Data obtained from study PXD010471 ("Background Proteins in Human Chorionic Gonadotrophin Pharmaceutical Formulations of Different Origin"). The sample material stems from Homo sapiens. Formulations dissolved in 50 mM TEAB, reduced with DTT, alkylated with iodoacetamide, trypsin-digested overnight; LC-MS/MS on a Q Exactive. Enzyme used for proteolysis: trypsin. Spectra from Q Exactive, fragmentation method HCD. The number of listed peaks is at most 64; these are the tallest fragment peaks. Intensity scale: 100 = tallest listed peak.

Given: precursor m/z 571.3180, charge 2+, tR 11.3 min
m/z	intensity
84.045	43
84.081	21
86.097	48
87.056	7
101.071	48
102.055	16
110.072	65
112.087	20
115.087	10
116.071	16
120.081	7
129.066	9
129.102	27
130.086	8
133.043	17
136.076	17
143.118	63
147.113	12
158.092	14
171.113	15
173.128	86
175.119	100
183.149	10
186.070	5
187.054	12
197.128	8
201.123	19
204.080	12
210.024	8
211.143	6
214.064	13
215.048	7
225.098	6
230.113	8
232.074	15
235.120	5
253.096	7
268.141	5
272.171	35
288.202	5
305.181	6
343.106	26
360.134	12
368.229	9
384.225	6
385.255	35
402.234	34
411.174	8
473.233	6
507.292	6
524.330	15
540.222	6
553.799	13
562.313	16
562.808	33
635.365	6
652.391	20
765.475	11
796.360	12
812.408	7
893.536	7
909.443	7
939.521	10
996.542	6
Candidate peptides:
* QCQLQRPLR [almost certain]
Monoisotopic mass: 1140.6186 Da
Matched intensity: 44%
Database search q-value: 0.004
Organism: Homo sapiens
What each peak is:
Imm-Q-NH3	84.045
Imm-L/I	86.097
a1	101.071
Imm-R-NH3	112.087
y1-NH3	158.092
y1	175.119
a2	204.080
b2-H2O	214.064
b2-NH3	215.048
b2	232.074
y2	288.202
b3-NH3	343.106
b3	360.134
y3-NH3	368.229
y3	385.255
y8^2	507.292
y4-NH3	524.330
parent-H2O^2	562.313
parent-NH3^2	562.808
y5-NH3	652.391
y6-NH3	765.475
y7-NH3	893.536
y8-NH3	996.542